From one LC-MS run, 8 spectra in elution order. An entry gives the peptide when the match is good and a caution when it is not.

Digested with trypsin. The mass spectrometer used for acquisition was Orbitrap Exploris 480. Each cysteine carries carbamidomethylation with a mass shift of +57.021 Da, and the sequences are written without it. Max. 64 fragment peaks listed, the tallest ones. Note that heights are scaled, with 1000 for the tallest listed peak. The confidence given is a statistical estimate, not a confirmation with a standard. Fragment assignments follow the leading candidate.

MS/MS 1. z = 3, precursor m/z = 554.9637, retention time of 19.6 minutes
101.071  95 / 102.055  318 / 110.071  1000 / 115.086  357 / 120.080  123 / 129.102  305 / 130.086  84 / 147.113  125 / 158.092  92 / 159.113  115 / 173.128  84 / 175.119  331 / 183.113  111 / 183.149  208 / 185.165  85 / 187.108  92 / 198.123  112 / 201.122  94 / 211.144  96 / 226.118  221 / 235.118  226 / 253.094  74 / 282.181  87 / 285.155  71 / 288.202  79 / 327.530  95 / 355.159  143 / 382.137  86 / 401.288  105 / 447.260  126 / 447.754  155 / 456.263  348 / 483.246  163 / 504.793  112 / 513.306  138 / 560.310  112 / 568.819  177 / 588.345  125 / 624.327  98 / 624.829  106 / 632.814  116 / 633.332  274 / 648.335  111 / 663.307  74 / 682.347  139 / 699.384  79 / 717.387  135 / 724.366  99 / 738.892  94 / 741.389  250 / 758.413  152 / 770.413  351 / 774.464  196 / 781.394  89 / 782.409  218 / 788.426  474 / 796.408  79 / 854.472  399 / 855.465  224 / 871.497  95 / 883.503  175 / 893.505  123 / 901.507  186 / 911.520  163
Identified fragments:
102.06  immonium E
110.07  immonium H
158.09  y1-17
159.11  a2
175.12  y1
187.11  b2
282.18  b3-18
588.35  y6
632.81  y12^2+
682.35  y13^2+
717.39  y7
738.89  y14^2+
770.41  y8-18
782.41  y15^2+
788.43  y8
883.50  y9-18
901.51  y9
Peptide call: VSLVE(-18.01)DHIAEGSVAVR [45%]; alternatively VSLVED(-18.01)HIAEGSVAVR [40%]; alternatively something else [15%]
Positional isomers that this scan does not fully resolve.
Measured neutral mass: 1661.869 Da

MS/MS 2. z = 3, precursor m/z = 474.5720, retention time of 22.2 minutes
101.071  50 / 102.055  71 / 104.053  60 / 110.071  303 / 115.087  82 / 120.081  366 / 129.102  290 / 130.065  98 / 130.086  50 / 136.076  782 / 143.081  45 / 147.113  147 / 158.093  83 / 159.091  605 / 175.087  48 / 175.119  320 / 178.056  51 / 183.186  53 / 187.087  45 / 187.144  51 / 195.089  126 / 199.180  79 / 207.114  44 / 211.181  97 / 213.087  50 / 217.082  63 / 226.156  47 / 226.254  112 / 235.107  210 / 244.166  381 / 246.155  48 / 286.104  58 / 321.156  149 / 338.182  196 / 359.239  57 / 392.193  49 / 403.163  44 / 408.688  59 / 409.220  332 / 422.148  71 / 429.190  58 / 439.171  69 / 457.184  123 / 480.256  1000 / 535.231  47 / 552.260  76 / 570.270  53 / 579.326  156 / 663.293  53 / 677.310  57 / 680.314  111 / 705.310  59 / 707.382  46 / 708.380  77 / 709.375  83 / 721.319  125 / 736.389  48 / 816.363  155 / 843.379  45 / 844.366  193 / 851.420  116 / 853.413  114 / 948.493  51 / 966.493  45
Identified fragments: none made
Peptide call: none found
Measured neutral mass: 1420.694 Da

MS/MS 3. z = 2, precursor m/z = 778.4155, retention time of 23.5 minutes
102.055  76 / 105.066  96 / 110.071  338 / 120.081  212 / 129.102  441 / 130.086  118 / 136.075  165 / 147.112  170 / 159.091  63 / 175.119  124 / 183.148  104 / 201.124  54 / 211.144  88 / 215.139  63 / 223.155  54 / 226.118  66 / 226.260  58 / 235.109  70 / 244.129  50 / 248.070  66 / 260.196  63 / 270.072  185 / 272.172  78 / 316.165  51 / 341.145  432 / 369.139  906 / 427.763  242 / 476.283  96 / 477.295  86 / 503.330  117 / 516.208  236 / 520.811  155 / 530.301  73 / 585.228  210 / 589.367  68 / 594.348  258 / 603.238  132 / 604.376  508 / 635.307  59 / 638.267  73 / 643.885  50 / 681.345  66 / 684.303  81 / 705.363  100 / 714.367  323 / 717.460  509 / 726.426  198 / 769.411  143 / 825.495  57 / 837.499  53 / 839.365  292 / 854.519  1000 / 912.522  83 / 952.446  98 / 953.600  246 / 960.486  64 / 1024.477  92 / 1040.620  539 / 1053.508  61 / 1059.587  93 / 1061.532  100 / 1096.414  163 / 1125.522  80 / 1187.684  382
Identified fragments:
110.07  immonium H
120.08  immonium F
129.10  y1-18
130.09  y1-17
147.11  y1
201.12  internal-SL
215.14  internal-IT
235.11  internal-FS
270.07  b3
341.15  a4
369.14  b4
427.76  y7^2+
477.30  y8^2+
503.33  y4
516.21  b5
520.81  y9^2+
585.23  b6-18
594.35  y10^2+
603.24  b6
604.38  y5
643.89  y11^2+
684.30  b7-18
705.36  b13^2+
717.46  y6
769.41  parent-18^2+
837.50  y7-17
839.37  b8
854.52  y7
952.45  b9
1040.62  y9
1053.51  b10
1187.68  y10
Peptide call: DN(-17.03)GVFSVHITSLRK [70%]; alternatively something else [30%]
Measured neutral mass: 1554.816 Da

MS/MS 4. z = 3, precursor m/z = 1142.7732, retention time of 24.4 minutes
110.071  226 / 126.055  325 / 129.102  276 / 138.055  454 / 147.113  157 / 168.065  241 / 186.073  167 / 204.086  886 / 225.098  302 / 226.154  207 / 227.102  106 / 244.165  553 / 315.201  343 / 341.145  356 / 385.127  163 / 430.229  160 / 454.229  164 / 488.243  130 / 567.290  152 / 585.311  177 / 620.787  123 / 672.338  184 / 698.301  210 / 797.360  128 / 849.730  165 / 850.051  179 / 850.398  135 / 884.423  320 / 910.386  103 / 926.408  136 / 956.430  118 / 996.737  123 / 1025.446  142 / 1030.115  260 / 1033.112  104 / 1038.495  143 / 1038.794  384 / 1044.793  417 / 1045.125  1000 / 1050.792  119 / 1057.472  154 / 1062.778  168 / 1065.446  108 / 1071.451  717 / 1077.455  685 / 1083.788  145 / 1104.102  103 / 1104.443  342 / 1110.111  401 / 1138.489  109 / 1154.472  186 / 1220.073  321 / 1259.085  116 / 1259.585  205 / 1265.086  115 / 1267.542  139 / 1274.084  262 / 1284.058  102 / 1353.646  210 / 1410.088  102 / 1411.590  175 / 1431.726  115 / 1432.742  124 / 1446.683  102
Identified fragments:
110.07  immonium H
129.10  y1-18
147.11  y1
226.15  y2-18
244.17  y2
315.20  y3
430.23  y4
567.29  y5
585.31  b5
672.34  b6
884.42  b8
1025.45  y9-98
1038.50  b10-98
1110.11  parent-98^3+
1154.47  y10-98
1411.59  b13-98
Peptide call: RSNVQSPDAT(+79.97)EEDFTS(+79.97)HIES(+79.97)EEMHDAPK [60%]; alternatively RSNVQSPDAT(+79.97)EEDFT(+79.97)SHIES(+79.97)EEMHDAPK [35%]
Positional isomers that this scan does not fully resolve.
Measured neutral mass: 3425.298 Da

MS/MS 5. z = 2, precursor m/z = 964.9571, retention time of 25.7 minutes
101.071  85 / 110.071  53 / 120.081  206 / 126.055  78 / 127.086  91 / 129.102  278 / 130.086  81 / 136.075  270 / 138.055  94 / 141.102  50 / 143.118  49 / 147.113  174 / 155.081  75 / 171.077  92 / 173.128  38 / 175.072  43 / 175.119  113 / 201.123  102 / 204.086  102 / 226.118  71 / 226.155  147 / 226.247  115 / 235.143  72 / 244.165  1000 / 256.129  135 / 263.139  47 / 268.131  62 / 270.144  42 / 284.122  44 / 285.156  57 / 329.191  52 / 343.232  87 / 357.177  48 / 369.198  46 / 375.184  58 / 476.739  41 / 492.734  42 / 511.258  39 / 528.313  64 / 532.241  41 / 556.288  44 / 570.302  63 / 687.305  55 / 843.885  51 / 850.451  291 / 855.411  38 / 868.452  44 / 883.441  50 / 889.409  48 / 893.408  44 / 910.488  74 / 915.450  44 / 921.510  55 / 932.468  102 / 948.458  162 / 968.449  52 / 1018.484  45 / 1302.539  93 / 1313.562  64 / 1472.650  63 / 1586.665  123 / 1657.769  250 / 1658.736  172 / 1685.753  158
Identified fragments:
120.08  immonium F
129.10  y1-18
130.09  y1-17
147.11  y1
175.07  b2
226.16  y2-18
244.17  y2
256.13  b3-18
285.16  internal-VAN
343.23  y3
357.18  b4-18
375.18  b4
528.31  y5
915.45  y9-17
932.47  y9
1302.54  b12
1472.65  b14
1586.67  b15
1685.75  b16
Peptide call: SSVTFDCSLGPEVANVPK, carrying a sodium ion in place of a proton (+21.982 Da) at an undetermined site [90%]
Measured neutral mass: 1927.900 Da

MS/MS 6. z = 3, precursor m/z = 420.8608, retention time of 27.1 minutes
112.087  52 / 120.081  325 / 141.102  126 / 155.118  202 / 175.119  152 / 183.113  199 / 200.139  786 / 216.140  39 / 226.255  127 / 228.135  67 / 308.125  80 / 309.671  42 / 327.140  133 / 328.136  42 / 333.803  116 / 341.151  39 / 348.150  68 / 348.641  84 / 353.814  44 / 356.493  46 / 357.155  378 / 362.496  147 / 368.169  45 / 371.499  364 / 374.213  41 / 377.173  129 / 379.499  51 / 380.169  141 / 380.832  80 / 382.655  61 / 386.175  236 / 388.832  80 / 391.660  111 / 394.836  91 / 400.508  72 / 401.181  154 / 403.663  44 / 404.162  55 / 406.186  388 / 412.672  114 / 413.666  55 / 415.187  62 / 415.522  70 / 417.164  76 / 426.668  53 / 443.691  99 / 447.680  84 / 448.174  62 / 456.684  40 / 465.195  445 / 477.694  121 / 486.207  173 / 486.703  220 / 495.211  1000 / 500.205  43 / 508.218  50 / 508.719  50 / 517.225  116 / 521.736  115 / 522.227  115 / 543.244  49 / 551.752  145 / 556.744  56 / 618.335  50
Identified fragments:
112.09  immonium R-17
120.08  immonium F
175.12  y1
200.14  a2
228.14  b2
309.67  y5^2+
374.21  y3
415.19  parent-17^3+
415.52  parent-17^3+ isotope
443.69  y7^2+
508.22  y8-18^2+
508.72  y8-18^2+ isotope
517.23  y8^2+
618.34  y5
Peptide call: NIFETPFQAR with a calcium ion in place of two protons (+37.947 Da) (unlocalised) [40%]; alternatively something else [60%]
Measured neutral mass: 1259.561 Da

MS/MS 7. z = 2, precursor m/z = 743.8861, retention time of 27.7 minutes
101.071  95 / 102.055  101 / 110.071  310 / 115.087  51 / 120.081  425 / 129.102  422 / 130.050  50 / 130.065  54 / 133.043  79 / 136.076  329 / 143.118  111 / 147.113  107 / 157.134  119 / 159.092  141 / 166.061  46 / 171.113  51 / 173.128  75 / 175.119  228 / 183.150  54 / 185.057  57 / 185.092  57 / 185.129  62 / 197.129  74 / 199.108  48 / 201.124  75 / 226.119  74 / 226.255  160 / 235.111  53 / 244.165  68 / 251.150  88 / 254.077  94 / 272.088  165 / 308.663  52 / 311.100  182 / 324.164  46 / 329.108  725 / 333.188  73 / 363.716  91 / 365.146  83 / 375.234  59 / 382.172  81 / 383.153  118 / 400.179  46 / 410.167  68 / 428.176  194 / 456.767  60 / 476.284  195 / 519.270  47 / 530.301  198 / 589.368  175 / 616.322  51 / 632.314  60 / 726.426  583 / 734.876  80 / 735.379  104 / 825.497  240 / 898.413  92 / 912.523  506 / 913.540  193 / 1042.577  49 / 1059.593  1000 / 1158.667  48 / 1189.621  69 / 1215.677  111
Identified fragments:
110.07  immonium H
120.08  immonium F
130.05  a1
173.13  internal-SL-28
175.12  y1
201.12  internal-SL
251.15  internal-HI
254.08  b2-18
272.09  b2
311.10  b3-18
329.11  b3
363.72  y6^2+
375.23  y3
410.17  b4-18
428.18  b4
456.77  y8^2+
476.28  y4
530.30  y9^2+
589.37  y5
726.43  y6
734.88  parent-18^2+
735.38  parent-17^2+
825.50  y7
898.41  b8
912.52  y8
1042.58  y9-17
1059.59  y9
1158.67  y10
1215.68  y11
Peptide call: (+42.01)-DNGVFSVHITSLR [75%]; alternatively something else [25%]
Measured neutral mass: 1485.758 Da

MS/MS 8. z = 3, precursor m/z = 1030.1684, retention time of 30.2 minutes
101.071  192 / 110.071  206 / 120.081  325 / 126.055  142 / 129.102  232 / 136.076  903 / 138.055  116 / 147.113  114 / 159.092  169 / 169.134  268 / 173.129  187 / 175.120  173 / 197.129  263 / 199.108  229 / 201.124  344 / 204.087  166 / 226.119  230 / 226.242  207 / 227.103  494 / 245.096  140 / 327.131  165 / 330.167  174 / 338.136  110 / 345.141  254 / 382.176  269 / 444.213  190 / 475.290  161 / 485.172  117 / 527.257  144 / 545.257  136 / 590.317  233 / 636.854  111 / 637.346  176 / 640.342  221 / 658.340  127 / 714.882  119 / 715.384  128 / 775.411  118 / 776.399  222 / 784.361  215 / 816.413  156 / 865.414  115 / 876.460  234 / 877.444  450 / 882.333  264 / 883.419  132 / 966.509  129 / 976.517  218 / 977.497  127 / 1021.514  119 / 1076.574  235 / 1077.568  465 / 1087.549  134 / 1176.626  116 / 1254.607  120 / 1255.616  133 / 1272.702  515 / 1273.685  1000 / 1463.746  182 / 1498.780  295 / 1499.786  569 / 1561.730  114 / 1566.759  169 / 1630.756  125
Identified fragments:
129.10  y1-18
136.08  immonium Y
147.11  y1
159.09  immonium W
338.14  internal-SSY
345.14  b4-18
444.21  b5-18
475.29  y5
485.17  internal-SSYM(+15.99)
545.26  b6-18
590.32  y6
637.35  y12^2+
658.34  b7-18
776.40  y7
877.44  y8
976.52  y9
1077.57  y10
1087.55  b11-18
1176.63  y11
1254.61  y23-18^2+
1273.69  y12
1499.79  y14
Peptide call: SSSTVTLGCLVSSYM(+15.99)PEPVTVTWN(+0.98)SGALK [90%]
Calculated mass: 3087.4781 Da; Measured neutral mass: 3087.483 Da; Order not shown by the fragments: S1-M15, P16-E17, S25-L28